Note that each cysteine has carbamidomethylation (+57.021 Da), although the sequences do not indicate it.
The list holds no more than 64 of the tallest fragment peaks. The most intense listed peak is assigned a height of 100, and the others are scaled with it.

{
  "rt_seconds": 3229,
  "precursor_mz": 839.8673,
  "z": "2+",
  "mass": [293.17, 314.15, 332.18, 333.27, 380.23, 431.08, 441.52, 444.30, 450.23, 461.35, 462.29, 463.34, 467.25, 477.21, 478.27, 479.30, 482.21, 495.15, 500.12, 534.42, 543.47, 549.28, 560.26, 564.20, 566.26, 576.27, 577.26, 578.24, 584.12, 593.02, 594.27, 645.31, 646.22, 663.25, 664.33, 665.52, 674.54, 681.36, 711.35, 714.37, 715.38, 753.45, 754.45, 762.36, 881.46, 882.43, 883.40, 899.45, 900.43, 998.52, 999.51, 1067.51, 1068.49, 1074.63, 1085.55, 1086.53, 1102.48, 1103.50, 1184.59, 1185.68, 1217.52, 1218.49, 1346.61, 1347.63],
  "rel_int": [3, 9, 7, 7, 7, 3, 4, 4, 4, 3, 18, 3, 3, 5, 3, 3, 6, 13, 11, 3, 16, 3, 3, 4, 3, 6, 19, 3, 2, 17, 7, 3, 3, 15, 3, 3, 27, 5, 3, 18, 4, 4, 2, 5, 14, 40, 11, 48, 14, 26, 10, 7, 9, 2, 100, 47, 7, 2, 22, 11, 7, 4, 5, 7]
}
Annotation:
333.27: y(3)
462.29: y(4)
577.26: y(5)
714.37: y(6)
899.45: y(8)
450.23: y(8)^2+
998.52: y(9)
500.12: y(9)^2+
1085.55: y(10)
543.47: y(10)^2+
1184.59: y(11)
593.02: y(11)^2+
1347.63: y(12)
674.54: y(12)^2+
332.18: b(3)
495.15: b(4)
594.27: b(5)
681.36: b(6)
1102.48: b(10)
1217.52: b(11)
1346.61: b(12)
444.30: y(4)-H2O
560.26: y(5)-NH3
753.45: y(7)-H2O
881.46: y(8)-H2O
882.43: y(8)-NH3
1067.51: y(10)-H2O
1068.49: y(10)-NH3
314.15: b(3)-H2O
477.21: b(4)-H2O
576.27: b(5)-H2O
663.25: b(6)-H2O
762.36: b(7)-H2O
467.25: a(4)
566.26: a(5)
1074.63: a(10)
463.34: y(4) isotope
578.24: y(5) isotope
715.38: y(6) isotope
883.40: y(8)-NH3 isotope
900.43: y(8) isotope
999.51: y(9) isotope
1086.53: y(10) isotope
1103.50: b(10) isotope
1185.68: y(11) isotope
1218.49: b(11) isotope
Best candidate: DSEYVSVQGHDETGR
Reliability: 0.99
Elemental formula: C68H103N21O29 | Theoretical neutral mass: 1677.7231 Da | Explained intensity: 91% | Cleavages seen: 9 of 14 | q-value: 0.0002 | Observed mass: 1677.720 Da | Residues the ladder does not order: D1-E3, Q8-G9, T13-R15

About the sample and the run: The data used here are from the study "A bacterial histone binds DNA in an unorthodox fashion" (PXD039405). Experimental condition: organism: Bdellovibrio bacteriovorus; material: cells; extract: sucrose gradient top fraction (soluble cytosolic proteins); method: LTQ Orbitrap Velos, CID, 120 min stepped gradient. Protein digestion was performed with trypsin. The experiment used CID for fragmentation. MS2 resolution: low (0.5 m/z tolerance).